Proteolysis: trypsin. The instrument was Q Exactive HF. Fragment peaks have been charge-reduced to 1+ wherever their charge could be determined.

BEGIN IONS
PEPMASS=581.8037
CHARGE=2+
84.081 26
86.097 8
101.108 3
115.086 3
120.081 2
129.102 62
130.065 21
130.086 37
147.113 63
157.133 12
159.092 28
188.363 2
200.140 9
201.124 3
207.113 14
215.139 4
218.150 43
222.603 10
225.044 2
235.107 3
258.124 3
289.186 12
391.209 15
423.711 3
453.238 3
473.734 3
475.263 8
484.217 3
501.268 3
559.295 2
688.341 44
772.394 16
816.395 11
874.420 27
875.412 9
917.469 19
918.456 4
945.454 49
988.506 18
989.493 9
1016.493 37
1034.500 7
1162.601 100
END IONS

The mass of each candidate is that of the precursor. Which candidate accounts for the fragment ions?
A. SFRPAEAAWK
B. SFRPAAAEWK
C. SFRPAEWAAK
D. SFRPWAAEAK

Best fit: C
How many b and y ions match? 8 for A, 6 for B, 12 for C and 7 for D.

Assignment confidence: 99%
Annotation: 84.081 [immonium K-NH3]; 101.108 [immonium K]; 120.081 [immonium F]; 129.102 [y1-H2O]; 130.086 [y1-NH3]; 147.113 [y1]; 159.092 [immonium W]; 200.140 [y2-H2O]; 201.124 [y2-NH3]; 207.113 [a2]; 218.150 [y2]; 235.107 [b2]; 258.124 [int. WA]; 289.186 [y3]; 391.209 [b3]; 475.263 [y4]; 484.217 [int. PAEW]; 559.295 [b5]; 688.341 [b6]; 772.394 [y7]; 874.420 [b7]; 945.454 [b8]; 1016.493 [b9]; 1162.601 [precursor]